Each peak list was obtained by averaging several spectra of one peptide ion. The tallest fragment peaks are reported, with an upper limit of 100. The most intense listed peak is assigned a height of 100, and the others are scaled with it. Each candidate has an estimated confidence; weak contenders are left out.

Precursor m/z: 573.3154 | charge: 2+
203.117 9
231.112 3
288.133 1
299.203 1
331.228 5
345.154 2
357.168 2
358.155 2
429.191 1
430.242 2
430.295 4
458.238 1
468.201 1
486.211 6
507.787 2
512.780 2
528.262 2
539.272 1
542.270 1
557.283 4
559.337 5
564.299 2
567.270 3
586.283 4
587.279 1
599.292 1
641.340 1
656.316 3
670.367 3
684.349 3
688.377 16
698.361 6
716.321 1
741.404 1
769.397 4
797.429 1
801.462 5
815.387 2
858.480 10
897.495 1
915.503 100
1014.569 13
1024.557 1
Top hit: MVGGIEEVIAK
Posterior probability: 99%
Other contenders: none in contention
Mods: none; Theoretical neutral mass: 1144.6162 Da; Share of listed intensity explained: 81%; From protein: ATP synthase subunit beta, mitochondrial (ATPB, P19023); Location: 533-543
Fragment annotation:
m/z 915.503: y9
m/z 688.377: y6
m/z 1014.569: y10
m/z 858.480: y8
m/z 203.117: a2
m/z 559.337: y5
m/z 331.228: y3
m/z 801.462: y7
m/z 430.295: y4
m/z 670.367: y6-H2O
m/z 231.112: b2
m/z 507.787: y10^2
m/z 430.242: a5
m/z 345.154: b4
m/z 815.387: b8
m/z 357.168: internal GGIE
m/z 564.299: parent-H2O^2
m/z 358.155: internal EEV
m/z 458.238: b5
m/z 897.495: y9-H2O
m/z 288.133: b3
m/z 587.279: b6
m/z 716.321: b7
m/z 429.191: internal GIEE

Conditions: Biological source: Zea mays. Acquired with CID fragmentation.